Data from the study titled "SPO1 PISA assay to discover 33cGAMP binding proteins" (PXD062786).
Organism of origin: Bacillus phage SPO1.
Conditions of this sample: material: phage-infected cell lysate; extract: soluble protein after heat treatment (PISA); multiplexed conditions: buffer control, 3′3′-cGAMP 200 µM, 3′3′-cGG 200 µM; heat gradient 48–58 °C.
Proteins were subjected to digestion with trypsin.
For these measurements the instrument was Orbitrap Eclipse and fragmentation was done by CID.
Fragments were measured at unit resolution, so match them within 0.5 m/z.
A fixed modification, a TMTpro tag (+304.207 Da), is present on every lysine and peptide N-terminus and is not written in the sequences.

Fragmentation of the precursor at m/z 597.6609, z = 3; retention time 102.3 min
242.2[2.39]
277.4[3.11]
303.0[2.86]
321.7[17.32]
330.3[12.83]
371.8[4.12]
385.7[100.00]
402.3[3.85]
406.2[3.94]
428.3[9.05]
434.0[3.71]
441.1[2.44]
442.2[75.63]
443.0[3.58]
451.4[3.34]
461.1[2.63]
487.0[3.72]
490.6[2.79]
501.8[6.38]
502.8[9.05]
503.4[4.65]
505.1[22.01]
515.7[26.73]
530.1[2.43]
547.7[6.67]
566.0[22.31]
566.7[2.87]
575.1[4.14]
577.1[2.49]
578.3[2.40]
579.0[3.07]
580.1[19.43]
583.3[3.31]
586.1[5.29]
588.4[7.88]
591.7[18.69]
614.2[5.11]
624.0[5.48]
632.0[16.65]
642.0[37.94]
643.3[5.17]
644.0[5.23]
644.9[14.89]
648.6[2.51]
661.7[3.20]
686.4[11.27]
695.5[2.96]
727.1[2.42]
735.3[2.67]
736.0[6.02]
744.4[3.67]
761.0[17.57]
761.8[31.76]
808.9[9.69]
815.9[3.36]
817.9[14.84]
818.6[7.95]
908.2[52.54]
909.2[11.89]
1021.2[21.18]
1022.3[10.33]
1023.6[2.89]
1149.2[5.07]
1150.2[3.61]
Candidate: TVHQLFEETVQR, 99%
Neutral mass: 1789.961 Da | Stretches of unproven order: T9-V10
Peak annotations: 385.7 b4^2 | 442.2 b5^2 | 908.2 y7 | 642.0 b3 | 515.7 b6^2 | 566.0 y9-18^2 | 505.1 b2 | 1021.2 y8 | 580.1 b7^2 | 591.7 precursor-18^3 | 761.0 y6 | 321.7 b3^2 | 632.0 y5 | 644.9 b8^2 | 909.2 y7 iso1 | 1022.3 y8 iso1 | 808.9 b11^2 | 502.8 y4 | 1149.2 y9 | 575.1 y9^2 | 406.2 b1 | 487.0 b2-18 | 1150.2 y9 iso1 | 303.0 y2